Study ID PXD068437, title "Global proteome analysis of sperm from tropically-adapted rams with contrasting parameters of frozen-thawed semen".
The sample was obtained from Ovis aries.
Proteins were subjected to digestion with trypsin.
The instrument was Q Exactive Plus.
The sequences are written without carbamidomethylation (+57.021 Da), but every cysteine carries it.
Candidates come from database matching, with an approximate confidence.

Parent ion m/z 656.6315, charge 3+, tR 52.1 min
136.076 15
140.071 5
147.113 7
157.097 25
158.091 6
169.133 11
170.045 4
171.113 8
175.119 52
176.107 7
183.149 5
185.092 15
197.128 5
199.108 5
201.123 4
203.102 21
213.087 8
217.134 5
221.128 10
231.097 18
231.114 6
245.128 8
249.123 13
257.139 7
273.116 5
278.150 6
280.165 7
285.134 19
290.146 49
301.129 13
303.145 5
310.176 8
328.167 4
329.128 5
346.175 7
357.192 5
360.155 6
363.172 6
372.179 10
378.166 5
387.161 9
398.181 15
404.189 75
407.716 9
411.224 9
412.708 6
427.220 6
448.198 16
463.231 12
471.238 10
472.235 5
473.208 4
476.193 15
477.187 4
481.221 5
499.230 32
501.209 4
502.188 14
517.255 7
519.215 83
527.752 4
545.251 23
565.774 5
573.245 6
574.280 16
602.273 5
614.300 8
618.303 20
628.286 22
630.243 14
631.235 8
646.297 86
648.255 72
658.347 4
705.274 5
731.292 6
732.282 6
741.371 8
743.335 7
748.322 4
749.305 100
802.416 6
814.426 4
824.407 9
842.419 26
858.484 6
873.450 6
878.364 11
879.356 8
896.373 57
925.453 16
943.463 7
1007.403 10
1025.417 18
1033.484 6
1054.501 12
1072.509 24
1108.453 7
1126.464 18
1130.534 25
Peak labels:
749.31: y6
646.30: b5
519.22: y4
404.19: y3
648.26: y5
896.37: y7
175.12: y1
290.15: y2
499.23: b4
842.42: b7
1072.51: b9
545.25: int(PYHF)
628.29: b5-H2O
203.10: int(TE-CO)
618.30: a5
285.13: int(HF)
231.10: int(TE)
1025.42: y8
1126.46: y9
448.20: int(YHF)
925.45: b8-H2O
136.08: imm(Y)
398.18: int(PYH)
502.19: y4-NH3
630.24: y5-H2O
249.12: int(FT)
301.13: int(YH)
1054.50: b9-H2O
463.23: b8-H2O^2
878.36: y7-H2O
169.13: int(PV-CO)
372.18: b6^2
1007.40: y8-H2O
221.13: int(FT-CO)
471.24: a4
387.16: y3-NH3
824.41: b7-H2O
631.24: y5-NH3
741.37: int(PYHFPV)
213.09: int(TE-H2O)
245.13: int(FP)
171.11: a2
257.14: int(HF-CO)
943.46: b8
1108.45: y9-H2O
427.22: int(PVTE)
360.16: int(TEF-H2O)
412.71: b7-H2O^2
363.17: b6-H2O^2
231.11: int(FT-H2O)
731.29: y6-H2O
732.28: y6-NH3
158.09: y1-NH3
273.12: y2-NH3
472.24: b8^2
199.11: b2
481.22: b4-H2O
197.13: int(PV)
217.13: int(FP-CO)
378.17: int(TEF)
814.43: a7
501.21: y4-H2O
527.75: b9-H2O^2
201.12: int(VT)
Leading candidate: TPYHFPVTEFTEN(+0.98)NDR, 0.70; TPYHFPVTEFTENN(+0.98)DR, 0.30
Observed mass: 1966.873 Da